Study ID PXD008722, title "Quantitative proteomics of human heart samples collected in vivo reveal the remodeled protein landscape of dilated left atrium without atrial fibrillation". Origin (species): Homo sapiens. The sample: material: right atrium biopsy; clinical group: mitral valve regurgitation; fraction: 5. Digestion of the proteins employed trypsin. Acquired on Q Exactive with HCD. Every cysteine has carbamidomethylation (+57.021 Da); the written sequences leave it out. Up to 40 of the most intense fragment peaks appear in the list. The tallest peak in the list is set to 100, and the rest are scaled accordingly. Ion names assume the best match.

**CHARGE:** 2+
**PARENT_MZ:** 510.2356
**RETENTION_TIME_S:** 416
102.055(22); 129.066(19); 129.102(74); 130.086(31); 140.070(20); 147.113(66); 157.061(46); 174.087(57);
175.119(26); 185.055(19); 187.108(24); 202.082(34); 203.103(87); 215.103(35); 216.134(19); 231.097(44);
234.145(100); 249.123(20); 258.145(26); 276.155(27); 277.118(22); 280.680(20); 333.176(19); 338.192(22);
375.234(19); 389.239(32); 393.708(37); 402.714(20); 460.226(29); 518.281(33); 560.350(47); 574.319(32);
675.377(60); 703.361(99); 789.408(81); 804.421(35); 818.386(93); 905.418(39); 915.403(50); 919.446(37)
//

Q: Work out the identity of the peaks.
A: 147.113 y1+, 276.155 y2+, 389.239 y3+, 518.281 y4+, 703.361 y6+, 818.386 y7+, 905.418 y8+, 202.082 b2+, 129.102 y1-H2O+, 130.086 y1-NH3+, 258.145 y2-H2O+, 185.055 b2-NH3+, 174.087 a2+, 102.055 E immonium

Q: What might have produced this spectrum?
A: NSN(deam)GQELEK - 0.99